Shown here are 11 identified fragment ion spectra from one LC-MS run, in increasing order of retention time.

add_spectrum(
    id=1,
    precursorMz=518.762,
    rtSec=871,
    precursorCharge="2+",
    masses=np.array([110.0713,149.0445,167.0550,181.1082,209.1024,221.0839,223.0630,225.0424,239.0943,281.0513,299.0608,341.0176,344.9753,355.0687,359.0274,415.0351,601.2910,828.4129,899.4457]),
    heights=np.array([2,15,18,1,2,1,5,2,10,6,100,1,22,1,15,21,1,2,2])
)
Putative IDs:
* HAQVPEEAR: 0.90
Share of listed intensity explained: 4%
Peak annotations: {"y5": 601.2910, "y7": 828.4129, "y8": 899.4457, "b2": 209.1024, "a2": 181.1082, "imm(H)": 110.0713}

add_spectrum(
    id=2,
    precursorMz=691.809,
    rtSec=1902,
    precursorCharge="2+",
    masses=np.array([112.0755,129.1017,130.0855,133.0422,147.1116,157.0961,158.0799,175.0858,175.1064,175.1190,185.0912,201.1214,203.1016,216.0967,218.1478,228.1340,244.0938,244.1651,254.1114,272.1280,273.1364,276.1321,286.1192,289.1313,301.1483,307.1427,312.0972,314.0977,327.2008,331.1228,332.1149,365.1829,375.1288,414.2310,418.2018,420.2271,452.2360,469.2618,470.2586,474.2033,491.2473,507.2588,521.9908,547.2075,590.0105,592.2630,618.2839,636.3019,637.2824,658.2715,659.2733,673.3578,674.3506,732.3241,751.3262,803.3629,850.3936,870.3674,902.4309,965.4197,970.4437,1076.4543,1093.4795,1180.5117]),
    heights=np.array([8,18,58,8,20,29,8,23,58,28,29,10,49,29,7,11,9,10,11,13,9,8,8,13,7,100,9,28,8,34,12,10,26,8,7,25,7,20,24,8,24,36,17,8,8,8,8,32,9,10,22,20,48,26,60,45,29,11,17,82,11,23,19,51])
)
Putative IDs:
* TTSQDVDESIC[Carbamidomethyl]K: 0.99
Share of listed intensity explained: 55%
Peak annotations: {"y1": 147.1116, "y2": 307.1427, "y3": 420.2271, "y4": 507.2588, "y5": 636.3019, "y6": 751.3262, "y7": 850.3936, "y8": 965.4197, "y9": 1093.4795, "y10": 1180.5117, "b2": 203.1016, "y1-H2O": 129.1017, "y1-NH3": 130.0855, "y2-H2O": 289.1313, "y5-H2O": 618.2839, "y8-H2O^2+": 474.2033, "b2-H2O": 185.0912, "a2": 175.1064, "internal-SI": 201.1214, "internal-SQ": 216.0967, "internal-QD": 244.0938, "internal-SQD": 331.1228, "imm(C(cam))": 133.0422}

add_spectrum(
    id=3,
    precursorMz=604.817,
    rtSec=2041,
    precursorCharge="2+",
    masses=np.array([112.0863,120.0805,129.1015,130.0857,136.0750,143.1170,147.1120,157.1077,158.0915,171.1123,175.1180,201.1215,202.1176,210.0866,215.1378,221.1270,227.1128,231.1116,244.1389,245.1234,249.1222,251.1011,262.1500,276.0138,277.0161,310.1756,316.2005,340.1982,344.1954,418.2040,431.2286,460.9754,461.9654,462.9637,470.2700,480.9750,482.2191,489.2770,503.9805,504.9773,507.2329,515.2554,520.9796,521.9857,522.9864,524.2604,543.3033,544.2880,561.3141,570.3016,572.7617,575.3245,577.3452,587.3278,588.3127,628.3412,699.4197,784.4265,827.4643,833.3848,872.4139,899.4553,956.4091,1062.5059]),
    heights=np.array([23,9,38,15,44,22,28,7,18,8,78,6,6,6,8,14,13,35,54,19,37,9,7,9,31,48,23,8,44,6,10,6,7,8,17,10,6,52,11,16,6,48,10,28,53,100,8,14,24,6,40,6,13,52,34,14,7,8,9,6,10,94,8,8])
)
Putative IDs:
* VRVDGTVGDYK: 0.99
Share of listed intensity explained: 24%
Peak annotations: {"y1": 147.1120, "y2": 310.1756, "y4": 482.2191, "b4": 470.2700, "b6": 628.3412, "b8": 784.4265, "b9": 899.4553, "b10": 1062.5059, "y1-H2O": 129.1015, "y1-NH3": 130.0857, "imm(R-NH3)": 112.0863, "imm(Y)": 136.0750}

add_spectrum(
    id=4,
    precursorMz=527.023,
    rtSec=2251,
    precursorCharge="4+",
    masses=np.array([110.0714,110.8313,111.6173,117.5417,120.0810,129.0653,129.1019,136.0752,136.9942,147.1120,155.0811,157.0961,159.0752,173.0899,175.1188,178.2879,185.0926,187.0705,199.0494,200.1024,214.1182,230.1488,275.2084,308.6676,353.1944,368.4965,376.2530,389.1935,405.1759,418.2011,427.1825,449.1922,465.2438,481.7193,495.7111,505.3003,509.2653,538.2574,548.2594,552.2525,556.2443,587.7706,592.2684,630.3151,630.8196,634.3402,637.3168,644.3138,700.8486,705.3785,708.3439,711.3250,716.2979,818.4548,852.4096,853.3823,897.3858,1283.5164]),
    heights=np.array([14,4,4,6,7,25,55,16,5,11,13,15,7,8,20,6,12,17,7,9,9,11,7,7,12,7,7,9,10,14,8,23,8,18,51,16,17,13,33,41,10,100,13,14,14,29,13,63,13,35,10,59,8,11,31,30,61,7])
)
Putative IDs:
* SDRNNEHHLALLAEETKK: 0.99
Share of listed intensity explained: 44%
Peak annotations: {"y1": 147.1120, "y2": 275.2084, "y3": 376.2530, "y4": 505.3003, "y5": 634.3402, "y6": 705.3785, "y6^2+": 353.1944, "y7": 818.4548, "b6": 716.2979, "b7^2+": 427.1825, "b8^2+": 495.7111, "b9^2+": 552.2525, "b10^2+": 587.7706, "b11^2+": 644.3138, "b12^2+": 700.8486, "y1-H2O": 129.1019, "y5-H2O^2+": 308.6676, "imm(H)": 110.0714}

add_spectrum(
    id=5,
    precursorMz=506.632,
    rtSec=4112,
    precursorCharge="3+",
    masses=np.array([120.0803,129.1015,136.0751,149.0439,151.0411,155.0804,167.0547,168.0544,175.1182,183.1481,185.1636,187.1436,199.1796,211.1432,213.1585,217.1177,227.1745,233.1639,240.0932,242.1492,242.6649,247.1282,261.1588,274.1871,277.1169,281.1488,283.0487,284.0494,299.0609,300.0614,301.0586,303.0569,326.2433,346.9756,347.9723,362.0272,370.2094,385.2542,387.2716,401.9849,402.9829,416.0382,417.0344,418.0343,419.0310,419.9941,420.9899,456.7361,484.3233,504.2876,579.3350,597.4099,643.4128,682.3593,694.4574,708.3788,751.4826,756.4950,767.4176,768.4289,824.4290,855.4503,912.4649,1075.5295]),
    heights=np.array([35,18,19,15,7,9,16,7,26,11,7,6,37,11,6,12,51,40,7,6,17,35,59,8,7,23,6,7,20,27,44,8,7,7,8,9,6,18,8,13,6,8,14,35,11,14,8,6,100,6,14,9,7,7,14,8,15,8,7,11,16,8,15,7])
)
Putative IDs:
* KKEYFAGPLPLVR: 0.99
Share of listed intensity explained: 28%
Peak annotations: {"y1": 175.1182, "y2": 274.1871, "y3": 387.2716, "y4": 484.3233, "y4^2+": 242.6649, "y5": 597.4099, "y6": 694.4574, "y7": 751.4826, "b2^2+": 129.1015, "b6": 767.4176, "b7": 824.4290, "imm(F)": 120.0803, "imm(Y)": 136.0751}
Probably mixed in: ILTDYGFEGHPLR [z=3] - b2 227.1745, y3 385.2542, y5 579.3350, y6 708.3788, y7 855.4503, y8 912.4649, y9 1075.5295

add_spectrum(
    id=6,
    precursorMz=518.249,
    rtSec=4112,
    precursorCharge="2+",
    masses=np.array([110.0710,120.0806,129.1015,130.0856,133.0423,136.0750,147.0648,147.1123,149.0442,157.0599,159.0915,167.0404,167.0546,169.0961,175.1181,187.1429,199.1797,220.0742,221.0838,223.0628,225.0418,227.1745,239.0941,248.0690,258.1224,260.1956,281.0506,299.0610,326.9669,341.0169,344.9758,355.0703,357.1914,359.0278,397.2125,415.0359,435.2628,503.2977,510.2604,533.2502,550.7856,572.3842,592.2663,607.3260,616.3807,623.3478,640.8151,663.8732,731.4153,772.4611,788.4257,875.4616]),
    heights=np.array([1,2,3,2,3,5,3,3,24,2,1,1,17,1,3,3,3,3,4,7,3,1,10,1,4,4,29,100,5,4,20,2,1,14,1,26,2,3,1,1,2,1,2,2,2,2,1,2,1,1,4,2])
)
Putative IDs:
* C[Carbamidomethyl]SGDIGWLK: 0.90
Share of listed intensity explained: 9%
Peak annotations: {"y1": 147.1123, "y2": 260.1956, "y4": 503.2977, "y5": 616.3807, "y6": 731.4153, "y7": 788.4257, "y8": 875.4616, "b2": 248.0690, "y1-H2O": 129.1015, "y1-NH3": 130.0856, "a1": 133.0423, "a2": 220.0742, "imm(W)": 159.0915}

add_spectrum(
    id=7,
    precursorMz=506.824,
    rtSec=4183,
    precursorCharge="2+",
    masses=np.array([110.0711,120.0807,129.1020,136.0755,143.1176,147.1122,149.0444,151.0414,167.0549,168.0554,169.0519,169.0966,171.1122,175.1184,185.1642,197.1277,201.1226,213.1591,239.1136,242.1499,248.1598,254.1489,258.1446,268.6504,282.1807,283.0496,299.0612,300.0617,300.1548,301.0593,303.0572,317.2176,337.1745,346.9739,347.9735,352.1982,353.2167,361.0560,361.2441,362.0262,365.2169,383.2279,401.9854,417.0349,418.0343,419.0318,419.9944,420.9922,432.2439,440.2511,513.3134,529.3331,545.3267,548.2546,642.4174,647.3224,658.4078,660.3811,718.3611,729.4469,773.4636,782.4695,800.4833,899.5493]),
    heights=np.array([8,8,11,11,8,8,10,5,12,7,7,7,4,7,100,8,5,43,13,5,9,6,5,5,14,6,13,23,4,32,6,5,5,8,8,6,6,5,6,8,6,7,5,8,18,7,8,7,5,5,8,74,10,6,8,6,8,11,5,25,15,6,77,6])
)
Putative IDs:
* LVASIPALTK: 0.99
Share of listed intensity explained: 53%
Peak annotations: {"y1": 147.1122, "y2": 248.1598, "y3": 361.2441, "y5": 529.3331, "y6": 642.4174, "y7": 729.4469, "y8": 800.4833, "y9": 899.5493, "b2": 213.1591, "y1-H2O": 129.1020, "y8-H2O": 782.4695, "b4-H2O": 353.2167, "a2": 185.1642, "internal-VA-CO": 143.1176, "internal-PA": 169.0966, "internal-VA": 171.1122, "internal-SI": 201.1226, "internal-VAS": 258.1446, "internal-IPA": 282.1807, "internal-PALT": 383.2279}
Probably mixed in: VPHANQAAALIDAVK [z=3] - b2 197.1277, y3 317.2176, y4 432.2439, y5 545.3267, b6 647.3224, y6 658.4078, b7 718.3611

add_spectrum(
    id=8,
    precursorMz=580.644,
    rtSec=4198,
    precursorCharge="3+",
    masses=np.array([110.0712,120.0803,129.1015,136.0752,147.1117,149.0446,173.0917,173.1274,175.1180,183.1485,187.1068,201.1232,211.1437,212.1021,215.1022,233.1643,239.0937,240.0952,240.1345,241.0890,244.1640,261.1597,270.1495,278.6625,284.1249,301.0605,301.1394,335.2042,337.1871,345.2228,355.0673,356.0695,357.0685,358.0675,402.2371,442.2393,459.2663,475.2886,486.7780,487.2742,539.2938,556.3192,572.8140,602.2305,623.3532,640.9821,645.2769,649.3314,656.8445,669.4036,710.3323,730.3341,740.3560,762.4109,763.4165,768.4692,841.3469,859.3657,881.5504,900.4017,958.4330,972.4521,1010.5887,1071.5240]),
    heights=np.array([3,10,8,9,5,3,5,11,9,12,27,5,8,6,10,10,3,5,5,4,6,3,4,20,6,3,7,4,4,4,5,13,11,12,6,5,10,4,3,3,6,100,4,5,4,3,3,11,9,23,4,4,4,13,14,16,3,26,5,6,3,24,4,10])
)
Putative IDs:
* DVEEEKEIVLPNGIR: 0.99
Share of listed intensity explained: 60%
Peak annotations: {"y1": 175.1180, "y3": 345.2228, "y4": 459.2663, "y5": 556.3192, "y5^2+": 278.6625, "y6": 669.4036, "y6^2+": 335.2042, "y7": 768.4692, "y8": 881.5504, "y9": 1010.5887, "y13^2+": 763.4165, "b2": 215.1022, "b5": 602.2305, "b6": 730.3341, "b7": 859.3657, "b8": 972.4521, "b9": 1071.5240, "y4-NH3": 442.2393, "y5-NH3": 539.2938, "y5-NH3^2+": 270.1495, "b7-H2O": 841.3469, "a2": 187.1068, "internal-LP-CO": 183.1485, "internal-LP": 211.1437, "internal-PN": 212.1021}

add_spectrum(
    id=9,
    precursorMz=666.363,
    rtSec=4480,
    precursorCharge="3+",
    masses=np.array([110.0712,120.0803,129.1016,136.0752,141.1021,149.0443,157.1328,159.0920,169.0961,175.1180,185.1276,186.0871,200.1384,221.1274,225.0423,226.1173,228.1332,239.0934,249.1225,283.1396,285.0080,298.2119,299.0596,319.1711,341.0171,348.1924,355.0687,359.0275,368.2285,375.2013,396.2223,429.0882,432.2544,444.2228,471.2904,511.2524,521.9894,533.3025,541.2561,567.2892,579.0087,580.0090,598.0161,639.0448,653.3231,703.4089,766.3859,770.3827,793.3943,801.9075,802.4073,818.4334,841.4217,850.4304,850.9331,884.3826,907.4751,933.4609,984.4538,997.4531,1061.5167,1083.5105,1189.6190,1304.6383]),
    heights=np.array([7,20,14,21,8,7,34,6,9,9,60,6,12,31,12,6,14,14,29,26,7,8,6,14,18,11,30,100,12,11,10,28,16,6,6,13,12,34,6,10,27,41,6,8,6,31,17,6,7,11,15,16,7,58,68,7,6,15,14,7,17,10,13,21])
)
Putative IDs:
* ALLPANIDKQDDGLTLSGR: 0.99
Share of listed intensity explained: 47%
Peak annotations: {"y1": 175.1180, "y3": 319.1711, "y4": 432.2544, "y5": 533.3025, "y7": 703.4089, "y8": 818.4334, "y9": 933.4609, "y10": 1061.5167, "y11": 1189.6190, "y12": 1304.6383, "y14^2+": 766.3859, "y15^2+": 801.9075, "y16^2+": 850.4304, "y16^3+": 567.2892, "b2": 185.1276, "b3": 298.2119, "y15-NH3^2+": 793.3943, "y16-H2O^2+": 841.4217, "a2": 157.1328, "internal-PAN": 283.1396, "internal-LPAN": 396.2223, "internal-PANID": 511.2524, "y15^2+ M+1": 802.4073, "y16^2+ M+1": 850.9331}

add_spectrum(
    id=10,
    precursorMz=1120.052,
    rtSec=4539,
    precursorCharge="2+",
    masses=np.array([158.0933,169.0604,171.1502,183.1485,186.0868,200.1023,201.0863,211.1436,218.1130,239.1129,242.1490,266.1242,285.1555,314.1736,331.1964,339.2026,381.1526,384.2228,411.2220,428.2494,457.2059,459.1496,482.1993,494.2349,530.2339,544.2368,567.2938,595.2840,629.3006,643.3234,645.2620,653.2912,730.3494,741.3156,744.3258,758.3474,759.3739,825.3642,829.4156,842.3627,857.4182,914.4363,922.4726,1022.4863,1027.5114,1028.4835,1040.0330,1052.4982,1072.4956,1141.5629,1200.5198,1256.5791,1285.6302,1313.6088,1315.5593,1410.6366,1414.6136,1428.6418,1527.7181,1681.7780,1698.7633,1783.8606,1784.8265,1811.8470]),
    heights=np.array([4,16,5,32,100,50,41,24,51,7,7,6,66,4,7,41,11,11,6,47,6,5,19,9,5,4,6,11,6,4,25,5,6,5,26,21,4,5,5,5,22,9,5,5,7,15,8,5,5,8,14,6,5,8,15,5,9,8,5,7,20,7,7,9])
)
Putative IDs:
* GQVVDGDNGIVYTHQDIPIQA: 0.90
Share of listed intensity explained: 66%
Peak annotations: {"y2": 218.1130, "y3": 331.1964, "y4": 428.2494, "y19^2+": 1027.5114, "b2": 186.0868, "b3": 285.1555, "b4": 384.2228, "b9": 842.3627, "b16": 1698.7633, "b17": 1811.8470, "y2-H2O": 200.1023, "y2-NH3": 201.0863, "y3-NH3": 314.1736, "y4-NH3": 411.2220, "b2-NH3": 169.0604, "b7-H2O": 653.2912, "a2": 158.0933, "a17": 1783.8606, "internal-IP-CO": 183.1485, "internal-IP": 211.1436, "internal-TH": 239.1129, "internal-IQ": 242.1490, "internal-HQ": 266.1242, "internal-PIQ": 339.2026, "internal-HQD": 381.1526, "internal-THQD": 482.1993, "internal-HQDI": 494.2349, "internal-YTHQ": 530.2339}

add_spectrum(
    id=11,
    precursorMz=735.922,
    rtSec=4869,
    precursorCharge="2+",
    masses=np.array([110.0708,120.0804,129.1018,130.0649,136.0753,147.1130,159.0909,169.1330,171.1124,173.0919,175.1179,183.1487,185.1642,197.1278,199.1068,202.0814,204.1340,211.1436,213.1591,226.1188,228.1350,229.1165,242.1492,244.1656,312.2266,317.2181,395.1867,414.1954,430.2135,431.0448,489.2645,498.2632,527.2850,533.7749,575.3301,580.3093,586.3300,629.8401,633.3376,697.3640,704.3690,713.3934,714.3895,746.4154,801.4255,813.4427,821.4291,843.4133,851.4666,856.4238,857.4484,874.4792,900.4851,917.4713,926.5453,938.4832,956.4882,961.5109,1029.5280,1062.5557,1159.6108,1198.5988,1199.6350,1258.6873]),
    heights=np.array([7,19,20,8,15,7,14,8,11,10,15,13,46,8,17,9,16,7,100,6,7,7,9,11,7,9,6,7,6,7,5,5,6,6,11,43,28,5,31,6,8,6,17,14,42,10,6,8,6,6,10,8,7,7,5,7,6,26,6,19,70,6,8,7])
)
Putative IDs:
* LVVPTSQIGC[Carbamidomethyl]VLGK: 0.99
Share of listed intensity explained: 57%
Peak annotations: {"y1": 147.1130, "y2": 204.1340, "y3": 317.2181, "y6": 633.3376, "y7": 746.4154, "y8": 874.4792, "y9": 961.5109, "y10": 1062.5557, "y11": 1159.6108, "y11^2+": 580.3093, "y12": 1258.6873, "y12^2+": 629.8401, "b2": 213.1591, "b3": 312.2266, "y1-H2O": 129.1018, "y8-NH3": 857.4484, "a2": 185.1642, "internal-VP-CO": 169.1330, "internal-IG": 171.1124, "internal-VP": 197.1278, "internal-PT": 199.1068, "internal-QI": 242.1492, "internal-PTSQ": 414.1954, "internal-IGC[Carbamidomethyl]V": 430.2135, "internal-PTSQI": 527.2850}

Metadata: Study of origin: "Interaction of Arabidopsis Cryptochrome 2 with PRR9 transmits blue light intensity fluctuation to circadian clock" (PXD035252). The sample was prepared from Arabidopsis thaliana. Recorded for this sample: genotype: PRR9:PRR9-GFP transgenic; material: seedlings; treatment: blue light 40 µmol m-2 s-1; time: 5 h blue light from ZT0 (ZT5); medium: MS medium with 3% sucrose; extract: GFP-Trap immunoprecipitation of PRR9-GFP, on-bead trypsin digest. enzyme=trypsin. Fragment spectra were generated by HCD and measured on Orbitrap Fusion Lumos.